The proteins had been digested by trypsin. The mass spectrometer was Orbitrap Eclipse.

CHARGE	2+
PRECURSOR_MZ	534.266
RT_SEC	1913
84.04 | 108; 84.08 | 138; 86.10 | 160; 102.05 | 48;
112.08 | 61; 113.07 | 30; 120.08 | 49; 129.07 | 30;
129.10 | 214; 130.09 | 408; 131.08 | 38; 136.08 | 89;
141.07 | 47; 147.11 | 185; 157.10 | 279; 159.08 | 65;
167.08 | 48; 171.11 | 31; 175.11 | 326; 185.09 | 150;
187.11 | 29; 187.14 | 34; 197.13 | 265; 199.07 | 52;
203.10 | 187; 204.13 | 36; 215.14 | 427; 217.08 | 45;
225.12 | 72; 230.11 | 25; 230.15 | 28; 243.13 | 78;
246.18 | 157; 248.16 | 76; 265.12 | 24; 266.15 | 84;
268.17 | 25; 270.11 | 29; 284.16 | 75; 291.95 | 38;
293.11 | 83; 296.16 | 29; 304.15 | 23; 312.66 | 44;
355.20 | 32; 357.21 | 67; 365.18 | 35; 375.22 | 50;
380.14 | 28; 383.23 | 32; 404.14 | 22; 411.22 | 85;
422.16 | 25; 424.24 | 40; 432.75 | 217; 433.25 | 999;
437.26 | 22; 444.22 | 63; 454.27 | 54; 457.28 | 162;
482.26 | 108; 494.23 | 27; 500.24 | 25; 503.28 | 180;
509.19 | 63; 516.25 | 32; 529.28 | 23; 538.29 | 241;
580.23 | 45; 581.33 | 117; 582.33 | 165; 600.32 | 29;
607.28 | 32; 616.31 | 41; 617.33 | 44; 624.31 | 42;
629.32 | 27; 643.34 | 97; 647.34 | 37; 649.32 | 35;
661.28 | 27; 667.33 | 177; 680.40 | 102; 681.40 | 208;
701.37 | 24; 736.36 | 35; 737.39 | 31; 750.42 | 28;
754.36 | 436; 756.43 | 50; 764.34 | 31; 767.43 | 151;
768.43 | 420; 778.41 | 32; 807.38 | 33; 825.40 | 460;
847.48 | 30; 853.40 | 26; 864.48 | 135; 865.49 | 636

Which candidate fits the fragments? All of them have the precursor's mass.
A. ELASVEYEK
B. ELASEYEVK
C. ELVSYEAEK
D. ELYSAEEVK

(B)
Matching the b and y ions to the spectrum gives 6 for A, 8 for B, 3 for C and 5 for D.

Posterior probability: 99%
Ions assigned: immonium E-18 = 84.04, immonium K-17 = 84.08, immonium L/I = 86.10, a1 = 102.05, y1-18 = 129.10, y1-17 = 130.09, immonium Y = 136.08, y1 = 147.11, a2 = 215.14, b2-18 = 225.12, b2 = 243.13, y2 = 246.18, b3-18 = 296.16, y3-18 = 357.21, y3 = 375.22, int SEY = 380.14, int EYE-18 = 404.14, int EYE = 422.16, int SEYE = 509.19, y4 = 538.29, y5-18 = 649.32, y5 = 667.33, y6-18 = 736.36, y6 = 754.36, y7 = 825.40
Probable second peptide in the scan: TTPSVVAYTK (2+), giving b2 = 203.10, y2 = 248.16, y3 = 411.22, y4 = 482.26, y5 = 581.33, y6 = 680.40, y7 = 767.43, y8 = 864.48